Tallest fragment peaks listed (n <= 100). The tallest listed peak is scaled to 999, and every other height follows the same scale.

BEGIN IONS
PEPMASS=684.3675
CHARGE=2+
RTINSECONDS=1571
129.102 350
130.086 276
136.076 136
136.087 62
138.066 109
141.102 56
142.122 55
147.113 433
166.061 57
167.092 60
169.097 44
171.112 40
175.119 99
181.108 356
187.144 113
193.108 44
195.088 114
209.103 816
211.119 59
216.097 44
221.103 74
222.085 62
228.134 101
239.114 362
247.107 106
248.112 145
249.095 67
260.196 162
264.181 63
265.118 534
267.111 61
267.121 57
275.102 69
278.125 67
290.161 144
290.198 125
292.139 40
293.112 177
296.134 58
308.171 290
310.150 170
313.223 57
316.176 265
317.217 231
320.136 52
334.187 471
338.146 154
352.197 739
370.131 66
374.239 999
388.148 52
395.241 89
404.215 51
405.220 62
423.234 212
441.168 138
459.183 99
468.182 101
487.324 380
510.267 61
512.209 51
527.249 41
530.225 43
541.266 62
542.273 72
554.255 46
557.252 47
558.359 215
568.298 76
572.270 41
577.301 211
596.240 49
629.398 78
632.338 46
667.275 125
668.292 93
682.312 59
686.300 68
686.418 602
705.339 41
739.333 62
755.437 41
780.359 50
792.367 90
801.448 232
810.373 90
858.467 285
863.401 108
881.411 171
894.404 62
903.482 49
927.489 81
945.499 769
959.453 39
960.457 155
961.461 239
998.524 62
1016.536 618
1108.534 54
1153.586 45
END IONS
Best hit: AHSQLSADAILNK
Reliability: toss-up
Not ruled out: AHSQLSADAINLK [toss-up]
The order of two neighbouring residues is in doubt.
Ion assignments for the first candidate: 374.239 [y3] | 209.103 [b2] | 147.113 [y1] | 487.324 [y4] | 181.108 [a2] | 129.102 [y1-H2O] | 130.086 [y1-NH3] | 558.359 [y5] | 881.411 [b9] | 863.401 [b9-H2O] | 810.373 [b8] | 792.367 [b8-H2O] | 278.125 [b3-H2O] | 296.134 [b3]

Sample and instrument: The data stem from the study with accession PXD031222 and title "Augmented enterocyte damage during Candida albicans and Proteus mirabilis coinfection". The study's record names Candida albicans and Proteus mirabilis HI4320. The sample: strain: HI4320; medium: KBM cell culture medium; treatment: none (unconditioned medium); time: 5 h. Digestion was done with trypsin. Data acquired on Q Exactive HF.